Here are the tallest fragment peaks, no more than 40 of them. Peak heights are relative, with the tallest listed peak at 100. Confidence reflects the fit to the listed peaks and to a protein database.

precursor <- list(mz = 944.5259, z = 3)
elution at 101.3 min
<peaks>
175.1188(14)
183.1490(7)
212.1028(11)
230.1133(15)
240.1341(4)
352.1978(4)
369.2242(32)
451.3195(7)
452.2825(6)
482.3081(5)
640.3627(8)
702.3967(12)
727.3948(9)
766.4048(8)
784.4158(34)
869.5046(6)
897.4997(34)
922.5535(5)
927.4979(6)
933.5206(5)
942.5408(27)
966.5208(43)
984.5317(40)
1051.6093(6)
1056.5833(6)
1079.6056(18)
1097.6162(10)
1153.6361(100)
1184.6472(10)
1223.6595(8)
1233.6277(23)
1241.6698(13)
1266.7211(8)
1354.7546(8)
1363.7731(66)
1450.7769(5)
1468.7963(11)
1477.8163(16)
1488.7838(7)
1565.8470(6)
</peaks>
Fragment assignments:
175.1188 y1
212.1028 int(NP)
352.1978 y3-NH3
369.2242 y3
452.2825 b1
482.3081 y4
640.3627 b3
727.3948 b4
766.4048 b5-H2O
784.4158 b5
869.5046 a6
897.4997 b6
942.5408 y8
966.5208 b7-H2O
984.5317 b7
1056.5833 y9
1079.6056 b8-H2O
1097.6162 b8
1153.6361 y10
1184.6472 b9
1223.6595 b10-H2O
1241.6698 b10
1266.7211 y11
1354.7546 b11
1363.7731 y12
1450.7769 b12-H2O
1468.7963 b12
1477.8163 y13
1565.8470 b13
Top hit: [TMTpro]-FSTSGLSISGLNPLPNPSYLLPPR
ID confidence: confident, 99%
Runners-up: none found
Mods: a TMTpro tag on the N-terminus | Elemental formula: C124[13C]7H208N30[15N]2O37 | Calculated monoisotopic mass: 2830.5554 Da | Error: +0.2 ppm | Cleavages seen: 18 of 23 | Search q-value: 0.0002 | Neutral mass: 2830.556 Da | Stretches of unproven order: S2-T3, P17-L20

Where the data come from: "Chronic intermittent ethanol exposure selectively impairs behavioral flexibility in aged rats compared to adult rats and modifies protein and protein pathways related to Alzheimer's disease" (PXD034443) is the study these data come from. The material is from Rattus norvegicus. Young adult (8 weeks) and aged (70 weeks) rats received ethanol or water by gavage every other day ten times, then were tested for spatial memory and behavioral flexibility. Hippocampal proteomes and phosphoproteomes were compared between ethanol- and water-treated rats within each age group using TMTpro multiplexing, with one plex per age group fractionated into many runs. Conditions of this sample: material: hippocampus; time: aged (70 weeks old at start); tmt mix: ethanol gavage and water gavage rats; fraction: 22. Proteins were subjected to digestion with trypsin. Instrument: Q Exactive HF.